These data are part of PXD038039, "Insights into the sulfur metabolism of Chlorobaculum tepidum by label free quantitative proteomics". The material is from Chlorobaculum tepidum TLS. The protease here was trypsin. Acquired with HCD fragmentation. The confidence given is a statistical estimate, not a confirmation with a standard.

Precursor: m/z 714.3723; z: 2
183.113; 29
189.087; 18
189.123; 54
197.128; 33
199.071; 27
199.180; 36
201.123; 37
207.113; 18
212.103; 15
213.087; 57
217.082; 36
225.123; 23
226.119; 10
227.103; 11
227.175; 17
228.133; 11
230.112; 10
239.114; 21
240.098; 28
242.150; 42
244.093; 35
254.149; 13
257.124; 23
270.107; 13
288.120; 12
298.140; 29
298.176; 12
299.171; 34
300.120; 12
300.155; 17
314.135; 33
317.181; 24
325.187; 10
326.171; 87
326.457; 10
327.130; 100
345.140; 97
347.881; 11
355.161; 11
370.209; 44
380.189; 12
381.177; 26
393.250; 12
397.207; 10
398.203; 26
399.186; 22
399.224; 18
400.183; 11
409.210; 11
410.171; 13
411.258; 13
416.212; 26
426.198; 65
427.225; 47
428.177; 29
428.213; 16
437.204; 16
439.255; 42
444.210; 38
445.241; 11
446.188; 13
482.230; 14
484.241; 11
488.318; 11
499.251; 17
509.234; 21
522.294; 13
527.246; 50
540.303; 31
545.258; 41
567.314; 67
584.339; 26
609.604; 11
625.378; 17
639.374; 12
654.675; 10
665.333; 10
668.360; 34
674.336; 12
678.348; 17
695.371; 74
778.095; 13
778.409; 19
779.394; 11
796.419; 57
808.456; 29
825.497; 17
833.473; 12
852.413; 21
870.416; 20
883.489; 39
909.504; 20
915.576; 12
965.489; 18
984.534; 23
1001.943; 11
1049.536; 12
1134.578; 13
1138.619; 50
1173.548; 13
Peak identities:
- y2 +LG, 189.123
- y3 +Q, 317.181
- y4 +Q, 445.241
- y8, 883.489
- y9 +T, 984.534
- b3 +GAD, 244.093
- b4 +T, 345.140
- b5 +V, 444.210
- b6 +T, 545.258
- b9 +PDI, 870.416
- y3-H2O, 299.171
- y3-NH3, 300.155
- y4-NH3, 428.213
- b4-H2O, 327.130
- b5-H2O, 426.198
- b6-H2O, 527.246
- b9-H2O, 852.413
- b10-H2O, 965.489
- a5, 416.212
- internal-ADT-H2O, 270.107
- internal-ADT, 288.120
- internal-VTP, 298.176
- internal-TPD, 314.135
- internal-PDI, 326.171
- internal-LQQ, 370.209
- internal-TVTP, 399.224
- internal-PDIL, 439.255
- internal-PDILQ, 567.314
- internal-PDILQQ, 695.371
Ranked matches:
1. GADTVTPDILQQLG [99%]
PTMs: none | Theoretical neutral mass: 1426.7304 Da | Error: -0.2 ppm | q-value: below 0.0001 | Organism: Chlorobaculum tepidum | Measured neutral mass: 1426.730 Da | Order not fixed by the main ion series: G1-D3, P7-I9, L13-G14